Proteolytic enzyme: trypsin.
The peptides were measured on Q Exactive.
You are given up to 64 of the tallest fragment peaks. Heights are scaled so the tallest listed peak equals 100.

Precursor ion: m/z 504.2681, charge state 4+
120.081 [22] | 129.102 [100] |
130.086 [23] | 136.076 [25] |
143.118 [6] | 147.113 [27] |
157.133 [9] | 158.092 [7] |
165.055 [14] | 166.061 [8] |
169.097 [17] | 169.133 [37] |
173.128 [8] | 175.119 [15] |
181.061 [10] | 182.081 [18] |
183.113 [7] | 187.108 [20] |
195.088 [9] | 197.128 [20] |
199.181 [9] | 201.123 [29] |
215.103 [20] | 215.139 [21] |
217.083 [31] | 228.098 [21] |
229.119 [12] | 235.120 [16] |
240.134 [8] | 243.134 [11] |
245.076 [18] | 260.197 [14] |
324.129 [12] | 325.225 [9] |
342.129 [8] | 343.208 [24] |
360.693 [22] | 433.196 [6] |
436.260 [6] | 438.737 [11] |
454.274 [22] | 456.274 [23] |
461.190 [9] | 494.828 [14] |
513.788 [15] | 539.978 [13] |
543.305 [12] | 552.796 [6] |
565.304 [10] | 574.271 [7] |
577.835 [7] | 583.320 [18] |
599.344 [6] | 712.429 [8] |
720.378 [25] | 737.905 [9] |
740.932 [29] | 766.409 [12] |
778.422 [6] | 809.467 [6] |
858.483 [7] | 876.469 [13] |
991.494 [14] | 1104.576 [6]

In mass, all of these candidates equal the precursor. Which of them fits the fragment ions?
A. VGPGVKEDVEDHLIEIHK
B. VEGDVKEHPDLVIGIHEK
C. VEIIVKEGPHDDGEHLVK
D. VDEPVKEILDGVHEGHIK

Candidate D: VDEPVKEILDGVHEGHIK.

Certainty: near certain, 99%
What each peak is:
147.113 → y1
260.197 → y2
454.274 → y4
583.320 → y5
720.378 → y6
360.693 → y6 2+
876.469 → y8
438.737 → y8 2+
991.494 → y9
1104.576 → y10
552.796 → y10 2+
737.905 → y13 2+
215.103 → b2
129.102 → y1-H2O
130.086 → y1-NH3
565.304 → y5-H2O
187.108 → a2
324.129 → internal HEG
325.225 → internal PVK
342.129 → internal DEP
461.190 → internal HEGH